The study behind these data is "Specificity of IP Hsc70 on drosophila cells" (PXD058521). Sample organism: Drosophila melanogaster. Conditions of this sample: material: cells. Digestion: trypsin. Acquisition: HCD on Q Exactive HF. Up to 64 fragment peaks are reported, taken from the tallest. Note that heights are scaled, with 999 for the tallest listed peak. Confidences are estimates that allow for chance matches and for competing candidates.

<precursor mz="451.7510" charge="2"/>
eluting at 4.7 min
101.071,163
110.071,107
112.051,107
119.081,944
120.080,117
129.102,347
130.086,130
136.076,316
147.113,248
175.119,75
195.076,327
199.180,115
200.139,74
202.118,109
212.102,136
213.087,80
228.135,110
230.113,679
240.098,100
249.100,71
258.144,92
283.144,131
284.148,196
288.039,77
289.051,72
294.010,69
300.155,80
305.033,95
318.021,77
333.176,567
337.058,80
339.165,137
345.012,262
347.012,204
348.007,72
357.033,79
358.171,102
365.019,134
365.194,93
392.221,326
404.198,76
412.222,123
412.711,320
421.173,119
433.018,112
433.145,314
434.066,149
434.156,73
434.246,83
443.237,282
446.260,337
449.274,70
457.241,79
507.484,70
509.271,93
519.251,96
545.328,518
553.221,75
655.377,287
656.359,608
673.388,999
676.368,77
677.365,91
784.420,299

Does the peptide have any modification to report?
No, none to report.

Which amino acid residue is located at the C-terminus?
Lysine, i.e. K.

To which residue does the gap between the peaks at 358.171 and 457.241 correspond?
The interval measures 99.070 and matches valine (V), residue mass 99.068.

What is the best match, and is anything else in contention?
TQQVLGEK
How sure: 0.99

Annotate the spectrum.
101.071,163 imm(Q)
110.071,107 none
112.051,107 none
119.081,944 none
120.080,117 none
129.102,347 y1-18
130.086,130 y1-17
136.076,316 none
147.113,248 y1
175.119,75 none
195.076,327 none
199.180,115 none
200.139,74 internal QV-28
202.118,109 a2
212.102,136 b2-18
213.087,80 b2-17
228.135,110 internal QV
230.113,679 b2
240.098,100 none
249.100,71 none
258.144,92 y2-18
283.144,131 none
284.148,196 none
288.039,77 none
289.051,72 none
294.010,69 none
300.155,80 internal LGE
305.033,95 none
318.021,77 none
333.176,567 y3
337.058,80 none
339.165,137 none
345.012,262 none
347.012,204 none
348.007,72 none
357.033,79 none
358.171,102 b3
365.019,134 none
365.194,93 none
392.221,326 y7-18(2+)
404.198,76 none
412.222,123 none
412.711,320 none
421.173,119 none
433.018,112 none
433.145,314 none
434.066,149 none
434.156,73 none
434.246,83 none
443.237,282 parent-17(2+)
446.260,337 y4
449.274,70 none
457.241,79 b4
507.484,70 none
509.271,93 none
519.251,96 none
545.328,518 y5
553.221,75 none
655.377,287 y6-18
656.359,608 y6-17
673.388,999 y6
676.368,77 none
677.365,91 none
784.420,299 y7-17

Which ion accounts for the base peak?
m/z 673.388 is due to y6, that is, the last 6 residues (QVLGEK), charge 1+.

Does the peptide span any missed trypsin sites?
No site was missed.

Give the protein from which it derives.
Small ribosomal subunit protein uS3 (RpS3, Q06559), residues 57 to 64; the same sequence is also encoded elsewhere (other genes: 1).